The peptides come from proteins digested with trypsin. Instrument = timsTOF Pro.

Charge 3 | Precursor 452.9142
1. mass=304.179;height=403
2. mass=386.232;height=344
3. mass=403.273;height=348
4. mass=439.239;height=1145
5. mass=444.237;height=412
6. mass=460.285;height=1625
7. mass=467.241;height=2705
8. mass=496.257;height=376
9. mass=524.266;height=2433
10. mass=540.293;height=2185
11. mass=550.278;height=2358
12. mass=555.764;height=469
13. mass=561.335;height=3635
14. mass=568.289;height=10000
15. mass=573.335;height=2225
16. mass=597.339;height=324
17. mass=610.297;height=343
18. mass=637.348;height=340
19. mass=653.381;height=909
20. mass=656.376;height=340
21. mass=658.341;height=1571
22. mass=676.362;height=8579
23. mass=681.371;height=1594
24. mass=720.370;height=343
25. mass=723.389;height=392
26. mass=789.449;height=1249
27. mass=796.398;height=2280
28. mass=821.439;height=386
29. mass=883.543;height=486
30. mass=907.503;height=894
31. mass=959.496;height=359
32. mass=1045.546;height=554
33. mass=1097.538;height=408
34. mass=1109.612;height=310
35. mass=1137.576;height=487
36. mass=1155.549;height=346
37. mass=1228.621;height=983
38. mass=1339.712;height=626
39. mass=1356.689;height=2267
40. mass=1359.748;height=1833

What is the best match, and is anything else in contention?
1. RFYTIDTGQKK (very strong)

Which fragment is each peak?
b2 (304.179); y4 (460.285); b3 (467.241); a4 (540.293); b4-H2O (550.278); y5 (561.335); b4 (568.289); a5 (653.381); y6 (676.362); b5 (681.371); y7 (789.449); b6 (796.398)